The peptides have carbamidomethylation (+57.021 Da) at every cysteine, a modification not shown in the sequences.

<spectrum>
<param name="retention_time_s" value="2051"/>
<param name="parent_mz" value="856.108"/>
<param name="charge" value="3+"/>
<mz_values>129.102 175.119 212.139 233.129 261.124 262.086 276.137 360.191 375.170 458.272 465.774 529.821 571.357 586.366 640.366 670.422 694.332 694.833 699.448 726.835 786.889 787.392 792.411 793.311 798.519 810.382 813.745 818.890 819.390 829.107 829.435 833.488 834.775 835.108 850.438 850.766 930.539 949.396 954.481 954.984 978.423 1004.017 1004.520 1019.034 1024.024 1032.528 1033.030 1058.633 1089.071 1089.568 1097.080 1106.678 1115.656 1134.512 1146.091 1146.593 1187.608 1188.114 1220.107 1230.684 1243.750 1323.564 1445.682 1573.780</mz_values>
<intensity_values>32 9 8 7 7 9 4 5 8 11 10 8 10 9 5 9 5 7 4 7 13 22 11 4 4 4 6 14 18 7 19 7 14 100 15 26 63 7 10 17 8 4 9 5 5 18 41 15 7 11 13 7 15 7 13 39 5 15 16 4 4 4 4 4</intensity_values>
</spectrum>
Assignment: KM(ox)NLGVGAYRDDN(deam)GKPYVLPSVR
Conf.: 0.98
Other candidates: nothing close
PTMs: oxidation on M2 and deamidation on N13
Elemental formula: C112H180N32O35S
Monoisotopic mass: 2565.3010 Da
Intensity explained: 50%
Backbone bonds with an ion: 14 of 22
Precursor neutral mass: 2565.302 Da
Matched peaks: 175.119 (y1), 212.139 (b2-64), 276.137 (b2), 360.191 (internal PYV), 375.170 (internal M(ox)NL), 458.272 (y4), 465.774 (y8^2), 529.821 (y9^2), 571.357 (y5), 670.422 (y6), 810.382 (b15-17^2), 818.890 (b15^2), 819.390 (b15^2 isotope), 833.488 (y7), 834.775 (prec-64^3), 850.438 (prec-17^3), 850.766 (prec-17^3 isotope), 930.539 (y8), 954.481 (y17^2), 954.984 (y17^2 isotope), 1004.017 (y18^2), 1004.520 (y18^2 isotope), 1024.024 (y19-17^2), 1032.528 (y19^2), 1033.030 (y19^2 isotope), 1058.633 (y9), 1089.071 (y20^2), 1089.568 (y20^2 isotope), 1115.656 (y10), 1146.091 (y21^2), 1230.684 (y11)

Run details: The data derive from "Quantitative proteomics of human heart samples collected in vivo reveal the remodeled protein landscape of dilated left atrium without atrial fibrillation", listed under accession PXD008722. The sample was prepared from Homo sapiens. Recorded for this sample: material: right atrium biopsy; clinical group: mitral valve regurgitation; fraction: 5. The proteins had been digested by trypsin. Fragment spectra were generated by HCD and measured on Q Exactive.